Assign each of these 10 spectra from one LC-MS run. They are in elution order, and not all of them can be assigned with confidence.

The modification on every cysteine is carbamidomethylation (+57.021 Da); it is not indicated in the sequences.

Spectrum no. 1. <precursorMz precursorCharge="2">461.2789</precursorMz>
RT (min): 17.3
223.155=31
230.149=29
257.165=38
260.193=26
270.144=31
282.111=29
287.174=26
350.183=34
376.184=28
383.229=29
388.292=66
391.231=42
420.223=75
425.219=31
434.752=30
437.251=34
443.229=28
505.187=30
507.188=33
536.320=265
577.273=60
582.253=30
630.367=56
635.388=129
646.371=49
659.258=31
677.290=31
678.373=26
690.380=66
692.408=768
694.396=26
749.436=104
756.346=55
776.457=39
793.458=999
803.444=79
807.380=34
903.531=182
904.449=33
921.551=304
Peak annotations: 437.25 = y3, 536.32 = y4, 635.39 = y5, 692.41 = y6, 793.46 = y7, 230.15 = b2, 287.17 = b3, 420.22 = y3-NH3, 270.14 = b3-NH3, 630.37 = b6-H2O, 921.55 = parent
Best candidate: KTGVVYVR, confident

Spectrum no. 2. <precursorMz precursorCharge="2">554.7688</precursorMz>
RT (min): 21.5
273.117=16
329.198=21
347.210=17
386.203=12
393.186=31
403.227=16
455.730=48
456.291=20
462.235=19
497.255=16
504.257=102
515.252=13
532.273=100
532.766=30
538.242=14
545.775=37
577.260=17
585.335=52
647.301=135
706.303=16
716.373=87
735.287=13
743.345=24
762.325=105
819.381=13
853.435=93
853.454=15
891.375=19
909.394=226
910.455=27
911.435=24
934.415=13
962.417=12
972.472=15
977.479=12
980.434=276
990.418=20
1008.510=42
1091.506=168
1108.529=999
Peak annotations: 403.23 = y3, 532.27 = y4, 647.30 = y5, 762.33 = y6, 909.39 = y7, 980.43 = y8, 347.21 = b3, 462.24 = b4, 577.26 = b5, 706.30 = b6, 819.38 = b7, 934.42 = b8, 273.12 = y2-NH3, 386.20 = y3-NH3, 515.25 = y4-NH3, 891.38 = y7-H2O, 962.42 = y8-H2O, 329.20 = b3-H2O, 1108.53 = parent
Best candidate: KAFDDELDR, confident

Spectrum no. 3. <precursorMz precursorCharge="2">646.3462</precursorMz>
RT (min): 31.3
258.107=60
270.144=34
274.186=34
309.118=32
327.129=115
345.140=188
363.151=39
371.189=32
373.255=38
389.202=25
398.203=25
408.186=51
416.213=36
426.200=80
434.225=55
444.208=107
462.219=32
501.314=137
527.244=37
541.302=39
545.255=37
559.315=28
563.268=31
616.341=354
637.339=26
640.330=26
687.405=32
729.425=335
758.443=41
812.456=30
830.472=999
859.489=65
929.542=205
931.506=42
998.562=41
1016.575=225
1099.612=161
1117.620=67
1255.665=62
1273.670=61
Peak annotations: 274.19 = y2, 373.26 = y3, 501.31 = y4, 616.34 = y5, 729.43 = y6, 830.47 = y7, 929.54 = y8, 1016.58 = y9, 1117.62 = y10, 559.32 = y10(2+), 363.15 = b4, 462.22 = b5, 563.27 = b6, 812.46 = y7-H2O, 998.56 = y9-H2O, 1099.61 = y10-H2O, 258.11 = b3-H2O, 345.14 = b4-H2O, 444.21 = b5-H2O, 545.26 = b6-H2O, 434.23 = a5, 637.34 = parent-H2O(2+), 389.20 = int. TSVT
Best candidate: SSTSVTLDQVVR, confident

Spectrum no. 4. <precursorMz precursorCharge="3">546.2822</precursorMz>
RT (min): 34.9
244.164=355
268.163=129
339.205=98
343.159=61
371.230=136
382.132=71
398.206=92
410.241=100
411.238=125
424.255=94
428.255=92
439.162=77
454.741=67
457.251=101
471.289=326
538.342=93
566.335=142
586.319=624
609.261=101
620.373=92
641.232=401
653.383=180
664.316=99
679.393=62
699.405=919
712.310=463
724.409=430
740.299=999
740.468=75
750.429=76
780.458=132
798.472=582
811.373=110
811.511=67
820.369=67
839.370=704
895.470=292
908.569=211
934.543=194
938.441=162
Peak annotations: 244.16 = y2, 471.29 = y5, 586.32 = y6, 699.41 = y7, 798.47 = y8, 641.23 = b6, 740.30 = b7, 839.37 = b8, 938.44 = b9, 780.46 = y8-H2O, 712.31 = a7, 811.37 = a8, 268.16 = int. GLP, 343.16 = int. LDGG, 382.13 = int. HED
Best candidate: AMGHEDVVVLDGGLPK, fairly confident

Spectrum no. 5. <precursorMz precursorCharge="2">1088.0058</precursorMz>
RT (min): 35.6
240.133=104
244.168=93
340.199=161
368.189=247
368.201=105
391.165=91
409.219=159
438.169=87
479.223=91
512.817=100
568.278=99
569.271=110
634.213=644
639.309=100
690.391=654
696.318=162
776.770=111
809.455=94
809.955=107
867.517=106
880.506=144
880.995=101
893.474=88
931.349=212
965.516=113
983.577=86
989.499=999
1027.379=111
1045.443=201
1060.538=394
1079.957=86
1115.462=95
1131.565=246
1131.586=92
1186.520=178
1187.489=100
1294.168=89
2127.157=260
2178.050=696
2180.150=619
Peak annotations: 409.22 = y3, 690.39 = y6, 989.50 = y9, 1060.54 = y10, 1131.59 = y11, 634.21 = b6, 931.35 = b9, 1115.46 = b11, 1186.52 = b12, 240.13 = int. AAP
Best candidate: M(ox)NADADPAEIAAPSDPALYAR, fairly confident

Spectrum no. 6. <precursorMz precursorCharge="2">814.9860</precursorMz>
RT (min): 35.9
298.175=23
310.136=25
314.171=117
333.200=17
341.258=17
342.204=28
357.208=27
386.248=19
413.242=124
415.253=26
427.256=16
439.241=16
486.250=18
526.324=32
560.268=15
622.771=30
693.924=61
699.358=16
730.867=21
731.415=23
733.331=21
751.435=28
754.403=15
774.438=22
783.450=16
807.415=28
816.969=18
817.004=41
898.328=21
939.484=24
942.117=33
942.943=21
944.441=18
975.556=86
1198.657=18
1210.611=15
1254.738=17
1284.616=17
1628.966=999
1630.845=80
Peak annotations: 975.56 = y8, 693.92 = y12(2+), 314.17 = b3, 413.24 = b4, 526.32 = b5, 1254.74 = b11, 357.21 = y3-H2O, 1628.97 = parent, 341.26 = int. VIK
Best candidate: IEAVIKPFKLDEVK, fairly confident

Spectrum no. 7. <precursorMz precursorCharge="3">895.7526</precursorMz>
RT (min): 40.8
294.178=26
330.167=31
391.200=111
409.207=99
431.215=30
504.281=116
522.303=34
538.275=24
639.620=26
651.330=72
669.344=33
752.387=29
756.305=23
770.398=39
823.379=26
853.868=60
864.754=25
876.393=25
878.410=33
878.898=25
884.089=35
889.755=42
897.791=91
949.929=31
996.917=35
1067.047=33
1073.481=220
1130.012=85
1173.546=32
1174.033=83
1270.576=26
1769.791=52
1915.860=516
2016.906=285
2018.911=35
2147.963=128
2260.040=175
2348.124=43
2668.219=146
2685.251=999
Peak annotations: 651.33 = y5, 823.38 = y7, 1915.86 = y17, 2016.91 = y18, 1073.48 = y19(2+), 1130.01 = y20(2+), 1173.55 = y21(2+), 669.34 = b6, 770.40 = b7, 949.93 = y17-NH3(2+), 409.21 = b4-H2O, 522.30 = b5-H2O, 752.39 = b7-H2O, 889.76 = parent-H2O(3+), 2685.25 = parent, 330.17 = int. SLE, 431.22 = int. SLET
Best candidate: EPISLETPIGDEEDSHLGDFIEDK, fairly confident

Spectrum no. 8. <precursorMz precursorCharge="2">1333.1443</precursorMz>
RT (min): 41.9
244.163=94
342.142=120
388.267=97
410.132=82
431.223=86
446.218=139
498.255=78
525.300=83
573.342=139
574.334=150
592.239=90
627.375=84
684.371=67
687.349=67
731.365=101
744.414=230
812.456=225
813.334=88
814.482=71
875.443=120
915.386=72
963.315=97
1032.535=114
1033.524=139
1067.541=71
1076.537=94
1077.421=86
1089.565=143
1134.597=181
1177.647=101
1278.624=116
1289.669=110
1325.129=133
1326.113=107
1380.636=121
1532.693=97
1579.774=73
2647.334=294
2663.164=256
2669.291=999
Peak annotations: 244.16 = y2, 446.22 = y4, 812.46 = y8, 1032.54 = y10, 813.33 = b9, 1532.69 = b15
Best candidate: AQDGGSPAETYLNEVTGYGPLVSDPK, tentative

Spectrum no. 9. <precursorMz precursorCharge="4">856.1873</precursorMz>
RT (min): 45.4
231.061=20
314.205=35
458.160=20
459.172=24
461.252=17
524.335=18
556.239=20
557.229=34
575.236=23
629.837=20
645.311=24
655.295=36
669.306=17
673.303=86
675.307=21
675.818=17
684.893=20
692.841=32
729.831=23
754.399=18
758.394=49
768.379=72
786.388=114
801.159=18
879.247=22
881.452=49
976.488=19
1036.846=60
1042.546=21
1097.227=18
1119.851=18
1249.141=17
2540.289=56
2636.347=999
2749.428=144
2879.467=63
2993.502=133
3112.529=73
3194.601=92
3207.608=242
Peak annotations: 1042.55 = y9, 2636.35 = y23, 2749.43 = y24, 2993.50 = y26, 1036.85 = y27(3+), 3207.61 = y28, 314.21 = b3, 673.30 = b6, 786.39 = b7, 524.34 = y4-NH3, 655.30 = b6-H2O, 768.38 = b7-H2O, 645.31 = a6, 758.39 = a7, 231.06 = int. DD, 459.17 = int. VDDE
Best candidate: TLVDDEIPMNDGCLRPVELVIPEGSMLRPR, tentative

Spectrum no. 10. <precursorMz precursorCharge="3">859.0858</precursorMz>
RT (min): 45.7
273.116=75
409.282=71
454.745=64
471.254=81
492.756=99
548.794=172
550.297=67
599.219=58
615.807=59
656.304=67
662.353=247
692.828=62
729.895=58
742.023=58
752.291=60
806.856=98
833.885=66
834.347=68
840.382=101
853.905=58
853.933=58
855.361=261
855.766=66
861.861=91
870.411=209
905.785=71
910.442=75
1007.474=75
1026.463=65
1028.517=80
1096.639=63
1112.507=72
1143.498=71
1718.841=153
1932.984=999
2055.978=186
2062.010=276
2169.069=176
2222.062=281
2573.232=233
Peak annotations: 1932.98 = y18, 870.41 = b8, 548.79 = b10(2+), 662.35 = b12(2+), 2055.98 = b19, 1028.52 = b19(2+), 833.89 = b15-NH3(2+)
Best candidate: AHGDVYNILLQVMDNGTLTDSNGK, tentative

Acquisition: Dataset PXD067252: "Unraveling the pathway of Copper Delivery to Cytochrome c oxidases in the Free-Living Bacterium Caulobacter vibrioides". Sampled organism(s): Caulobacter vibrioides NA1000. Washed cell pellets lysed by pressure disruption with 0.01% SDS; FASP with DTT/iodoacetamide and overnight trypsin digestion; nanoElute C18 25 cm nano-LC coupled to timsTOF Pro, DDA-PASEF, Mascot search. Conditions of this sample: strain: NA1000; material: whole cells. The proteins underwent trypsin digestion. The measurements were made on timsTOF Pro.